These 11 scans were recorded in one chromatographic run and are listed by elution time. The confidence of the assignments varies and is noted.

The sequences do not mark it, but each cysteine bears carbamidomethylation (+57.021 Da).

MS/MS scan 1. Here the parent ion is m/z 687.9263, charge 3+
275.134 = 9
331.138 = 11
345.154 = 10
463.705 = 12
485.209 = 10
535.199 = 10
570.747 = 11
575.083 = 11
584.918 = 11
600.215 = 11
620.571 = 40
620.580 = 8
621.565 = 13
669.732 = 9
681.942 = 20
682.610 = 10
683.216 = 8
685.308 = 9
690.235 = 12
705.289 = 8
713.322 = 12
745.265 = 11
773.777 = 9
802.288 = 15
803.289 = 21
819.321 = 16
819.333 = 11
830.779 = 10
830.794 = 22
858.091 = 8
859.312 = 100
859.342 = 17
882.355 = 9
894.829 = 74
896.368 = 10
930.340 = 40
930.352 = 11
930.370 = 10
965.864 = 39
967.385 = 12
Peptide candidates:
1. MAAAGGGGGGGRY[Phospho]Y[Phospho]GGGSEGGR (90%)
Elemental formula: C76H118N28O34P2S | Cleavages seen: 8 of 21
Annotated peaks: 345.154: b(4)+ | 620.571: y(20)+++ | 745.265: y(14)++ | 773.777: y(15)++ | 802.288: y(16)++ | 830.794: y(17)++ | 859.312: y(18)++ | 894.829: y(19)++ | 930.352: y(20)++ | 965.864: y(21)++

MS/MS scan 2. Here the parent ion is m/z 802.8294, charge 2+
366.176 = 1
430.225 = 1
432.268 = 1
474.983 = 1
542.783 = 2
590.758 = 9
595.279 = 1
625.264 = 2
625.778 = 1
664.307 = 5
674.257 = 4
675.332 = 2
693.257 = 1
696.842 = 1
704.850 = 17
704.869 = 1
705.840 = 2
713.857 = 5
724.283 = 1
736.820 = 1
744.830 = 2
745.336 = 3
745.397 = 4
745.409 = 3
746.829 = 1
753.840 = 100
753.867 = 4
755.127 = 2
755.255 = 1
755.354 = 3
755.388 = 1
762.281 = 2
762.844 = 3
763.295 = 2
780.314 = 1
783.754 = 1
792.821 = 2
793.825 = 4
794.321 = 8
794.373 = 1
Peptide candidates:
1. ASVS[Phospho]GPNS[Phospho]PSETRR (85%)
2. none of these (15%)
Elemental formula: C57H99N21O29P2 | Cleavages seen: 5 of 13
Annotated peaks: 432.268: y(3)+ | 590.758: y(10)++ | 595.279: b(7)-H3PO4+ | 625.264: y(11)-H3PO4++ | 674.257: y(11)++ | 693.257: b(7)+ | 745.397: y(6)+ | 753.840: parent-H3PO4++ | 762.281: b(8)-H3PO4+ | 793.825: parent-H2O++ | 794.321: parent-NH3++

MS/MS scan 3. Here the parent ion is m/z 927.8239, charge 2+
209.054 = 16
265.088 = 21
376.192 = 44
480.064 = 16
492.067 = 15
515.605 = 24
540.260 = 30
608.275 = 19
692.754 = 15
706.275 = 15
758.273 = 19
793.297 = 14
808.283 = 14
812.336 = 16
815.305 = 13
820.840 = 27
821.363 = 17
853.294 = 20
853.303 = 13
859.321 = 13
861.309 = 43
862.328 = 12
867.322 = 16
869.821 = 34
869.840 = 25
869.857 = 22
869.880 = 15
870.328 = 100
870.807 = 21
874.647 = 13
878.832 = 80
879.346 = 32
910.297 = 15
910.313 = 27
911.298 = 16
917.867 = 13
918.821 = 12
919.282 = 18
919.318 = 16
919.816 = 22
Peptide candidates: unknown

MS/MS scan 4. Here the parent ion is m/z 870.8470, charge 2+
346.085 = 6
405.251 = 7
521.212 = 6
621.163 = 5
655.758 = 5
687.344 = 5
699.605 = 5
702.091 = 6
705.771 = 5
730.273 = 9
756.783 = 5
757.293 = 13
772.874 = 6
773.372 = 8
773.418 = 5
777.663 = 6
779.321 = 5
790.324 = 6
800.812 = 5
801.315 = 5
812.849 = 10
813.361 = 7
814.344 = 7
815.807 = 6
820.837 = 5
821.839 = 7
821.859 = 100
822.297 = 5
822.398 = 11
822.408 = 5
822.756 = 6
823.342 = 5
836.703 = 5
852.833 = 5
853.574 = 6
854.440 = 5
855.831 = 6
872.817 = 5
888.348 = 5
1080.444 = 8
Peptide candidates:
1. LDSDRVSS[Phospho]AS[Phospho]STAER (25%)
2. LDSDRVSS[Phospho]ASS[Phospho]TAER (20%)
3. LDSDRVSS[Phospho]ASST[Phospho]AER (10%)
4. LDSDRVS[Phospho]SAS[Phospho]STAER (10%)
5. none of these (35%)
The site of the modification is ambiguous.
Annotated peaks under the best match: 655.758: y(11)++ | 730.273: y(6)+ | 756.783: y(13)++ | 773.372: b(7)+ | 801.315: y(7)+ | 821.859: parent-H3PO4++ | 1080.444: b(10)-H3PO4+

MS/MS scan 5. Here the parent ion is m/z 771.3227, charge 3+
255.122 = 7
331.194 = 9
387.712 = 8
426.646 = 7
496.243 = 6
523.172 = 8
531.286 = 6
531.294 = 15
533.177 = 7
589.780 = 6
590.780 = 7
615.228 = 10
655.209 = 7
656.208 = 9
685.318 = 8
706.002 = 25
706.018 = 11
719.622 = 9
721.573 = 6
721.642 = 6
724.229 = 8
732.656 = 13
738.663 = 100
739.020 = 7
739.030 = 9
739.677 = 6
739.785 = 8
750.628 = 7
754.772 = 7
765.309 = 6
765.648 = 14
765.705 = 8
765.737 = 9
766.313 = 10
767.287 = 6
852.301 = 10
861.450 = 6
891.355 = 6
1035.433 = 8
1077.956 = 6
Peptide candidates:
1. RDS[Phospho]SES[Phospho]QLASTESDKPTTGR (45%)
2. RDSS[Phospho]ES[Phospho]QLASTESDKPTTGR (35%)
3. none of these (20%)
The site of the modification is ambiguous.
Annotated peaks under the best match: 387.712: y(7)++ | 426.646: b(7)-H3PO4++ | 523.172: b(8)-H2O++ | 531.286: y(5)+ | 589.780: y(11)++ | 655.209: b(5)+ | 724.229: b(6)-H3PO4+ | 738.663: parent-H3PO4+++ | 765.309: parent-H2O+++ | 765.648: parent-NH3+++ | 852.301: b(7)-H3PO4+ | 861.450: y(8)+

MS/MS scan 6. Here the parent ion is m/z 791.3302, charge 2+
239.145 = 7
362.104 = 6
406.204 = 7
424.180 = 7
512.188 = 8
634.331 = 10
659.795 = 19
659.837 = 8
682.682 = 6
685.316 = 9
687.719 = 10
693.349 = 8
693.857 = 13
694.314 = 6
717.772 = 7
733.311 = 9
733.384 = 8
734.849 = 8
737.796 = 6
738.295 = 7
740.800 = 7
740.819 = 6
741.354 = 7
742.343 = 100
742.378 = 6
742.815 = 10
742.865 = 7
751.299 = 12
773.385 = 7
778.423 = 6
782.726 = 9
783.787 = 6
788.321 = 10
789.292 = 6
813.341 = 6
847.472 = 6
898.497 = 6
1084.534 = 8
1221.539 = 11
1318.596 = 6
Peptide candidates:
1. TKDS[Phospho]GS[Phospho]ISLQETR (35%)
2. T[Phospho]KDS[Phospho]GSISLQETR (10%)
3. T[Phospho]KDSGS[Phospho]ISLQETR (10%)
4. none of these (45%)
The site of the modification is ambiguous.
Annotated peaks under the best match: 733.384: y(6)+ | 740.800: y(12)++ | 742.343: parent-H3PO4++ | 751.299: b(7)-H3PO4+

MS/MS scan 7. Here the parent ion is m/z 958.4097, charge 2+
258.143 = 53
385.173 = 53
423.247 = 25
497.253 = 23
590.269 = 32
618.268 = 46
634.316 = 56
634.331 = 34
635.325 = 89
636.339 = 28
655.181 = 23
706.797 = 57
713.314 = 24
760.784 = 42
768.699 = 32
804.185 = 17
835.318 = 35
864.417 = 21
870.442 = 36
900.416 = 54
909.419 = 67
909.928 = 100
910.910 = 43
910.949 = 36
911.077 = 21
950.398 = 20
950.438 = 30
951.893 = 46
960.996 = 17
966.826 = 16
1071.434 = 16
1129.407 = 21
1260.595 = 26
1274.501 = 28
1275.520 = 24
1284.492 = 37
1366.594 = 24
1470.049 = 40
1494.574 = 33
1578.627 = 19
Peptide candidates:
1. HSLNSSSAS[Phospho]TTEPDFQK (45%)
2. HS[Phospho]LNSSSASTTEPDFQK (10%)
3. HSLNSSS[Phospho]ASTTEPDFQK (10%)
4. HSLNSSSAST[Phospho]TEPDFQK (10%)
5. none of these (25%)
The site of the modification is ambiguous.
Annotated peaks under the best match: 258.143: y(2)-NH3+ | 634.316: y(5)+ | 713.314: b(7)+ | 864.417: y(7)+ | 909.419: parent-H3PO4++ | 909.928: parent-H3PO4++ M+1 | 1366.594: y(13)-H3PO4+ | 1494.574: b(14)+ | 1578.627: y(14)+

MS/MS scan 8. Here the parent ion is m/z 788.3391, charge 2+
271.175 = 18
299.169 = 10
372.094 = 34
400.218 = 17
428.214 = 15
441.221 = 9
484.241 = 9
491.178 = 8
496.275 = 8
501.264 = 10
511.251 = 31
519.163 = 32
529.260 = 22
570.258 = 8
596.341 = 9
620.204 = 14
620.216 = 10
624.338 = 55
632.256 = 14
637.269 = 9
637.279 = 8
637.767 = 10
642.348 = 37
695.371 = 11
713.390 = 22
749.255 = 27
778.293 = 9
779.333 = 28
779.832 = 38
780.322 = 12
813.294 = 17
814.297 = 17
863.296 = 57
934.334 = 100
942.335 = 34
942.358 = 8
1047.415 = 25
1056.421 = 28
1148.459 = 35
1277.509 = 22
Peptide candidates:
1. AGGIETIANEY[Phospho]SDR (99%)
Elemental formula: C62H99N18O28P | Cleavages seen: 7 of 13
Annotated peaks: 271.175: a(4)+ | 299.169: b(4)+ | 400.218: a(5)+ | 428.214: b(5)+ | 501.264: a(6)+ | 511.251: b(6)-H2O+ | 529.260: b(6)+ | 620.204: y(4)+ | 624.338: b(7)-H2O+ | 642.348: b(7)+ | 695.371: b(8)-H2O+ | 713.390: b(8)+ | 749.255: y(5)+ | 779.333: parent-H2O++ | 779.832: parent-NH3++ | 863.296: y(6)+ | 934.334: y(7)+ | 1047.415: y(8)+ | 1148.459: y(9)+ | 1277.509: y(10)+

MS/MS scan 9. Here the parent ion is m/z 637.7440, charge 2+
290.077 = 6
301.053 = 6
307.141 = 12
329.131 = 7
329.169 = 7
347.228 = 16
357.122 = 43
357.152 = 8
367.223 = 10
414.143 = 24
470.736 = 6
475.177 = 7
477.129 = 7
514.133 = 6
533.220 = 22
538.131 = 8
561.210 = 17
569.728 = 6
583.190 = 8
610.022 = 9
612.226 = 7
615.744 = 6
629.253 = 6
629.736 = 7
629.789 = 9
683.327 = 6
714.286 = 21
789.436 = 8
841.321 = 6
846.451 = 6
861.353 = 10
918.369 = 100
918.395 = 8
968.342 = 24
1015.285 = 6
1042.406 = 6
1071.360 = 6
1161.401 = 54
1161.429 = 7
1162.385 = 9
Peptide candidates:
1. IY[Phospho]GFYDECK (99%)
Elemental formula: C55H76N11O20PS | Cleavages seen: 5 of 8
Annotated peaks: 307.141: y(2)+ | 329.131: a(2)+ | 357.122: b(2)+ | 414.143: b(3)+ | 533.220: a(4)+ | 561.210: b(4)+ | 714.286: y(5)+ | 861.353: y(6)+ | 918.369: y(7)+ | 968.342: b(7)+ | 1161.401: y(8)+

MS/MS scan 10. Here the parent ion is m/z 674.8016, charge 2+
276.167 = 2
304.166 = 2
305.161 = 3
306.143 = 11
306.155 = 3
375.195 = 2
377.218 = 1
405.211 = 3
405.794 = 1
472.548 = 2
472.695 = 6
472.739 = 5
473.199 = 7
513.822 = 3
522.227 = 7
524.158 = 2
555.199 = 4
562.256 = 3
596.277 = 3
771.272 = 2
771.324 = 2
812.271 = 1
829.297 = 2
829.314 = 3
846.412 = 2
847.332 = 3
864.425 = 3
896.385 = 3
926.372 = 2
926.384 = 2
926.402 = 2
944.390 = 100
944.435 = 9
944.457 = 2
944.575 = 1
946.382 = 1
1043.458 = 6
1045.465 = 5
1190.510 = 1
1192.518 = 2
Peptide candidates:
1. TGFVPSNY[Phospho]VER (95%)
2. TGFVPS[Phospho]NYVER (5%)
The site of the modification is ambiguous.
Elemental formula: C57H86N15O21P | Cleavages seen: 6 of 10
Annotated peaks under the best match: 304.166: y(2)+ | 306.143: b(3)+ | 377.218: a(4)+ | 405.211: b(4)+ | 472.695: y(7)++ | 473.199: y(7)++ M+1 | 522.227: y(8)++ | 829.314: y(6)-H2O+ | 847.332: y(6)+ | 926.372: y(7)-H2O+ | 944.390: y(7)+ | 946.382: b(8)+ | 1043.458: y(8)+ | 1190.510: y(9)+

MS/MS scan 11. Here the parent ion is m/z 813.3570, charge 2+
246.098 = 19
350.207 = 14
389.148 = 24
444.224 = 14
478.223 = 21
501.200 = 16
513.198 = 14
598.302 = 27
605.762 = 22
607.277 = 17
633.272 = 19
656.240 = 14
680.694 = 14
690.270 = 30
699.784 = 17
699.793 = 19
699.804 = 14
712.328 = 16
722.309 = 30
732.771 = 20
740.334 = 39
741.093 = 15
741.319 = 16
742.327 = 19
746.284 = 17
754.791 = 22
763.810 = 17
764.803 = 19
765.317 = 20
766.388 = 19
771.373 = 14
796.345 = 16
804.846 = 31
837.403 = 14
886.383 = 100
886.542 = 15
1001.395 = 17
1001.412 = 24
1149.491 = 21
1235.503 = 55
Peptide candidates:
1. GAVYSFDPVGSY[Phospho]QR (90%)
Elemental formula: C70H101N18O25P | Cleavages seen: 6 of 13
Annotated peaks: 478.223: b(5)+ | 501.200: y(8)++ | 513.198: int YSFD | 607.277: b(6)-H2O+ | 690.270: y(5)+ | 699.793: y(11)++ | 712.328: a(7)+ | 722.309: b(7)-H2O+ | 740.334: b(7)+ | 804.846: parent-NH3++ | 886.383: y(7)+ | 1001.412: y(8)+ | 1235.503: y(10)+

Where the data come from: Species: Homo sapiens. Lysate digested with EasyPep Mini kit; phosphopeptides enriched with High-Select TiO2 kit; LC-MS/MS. Sample conditions: strain: HEK293T; material: cell lysate; extract: TiO2 phosphopeptide enrichment. Protease for the digest: trypsin.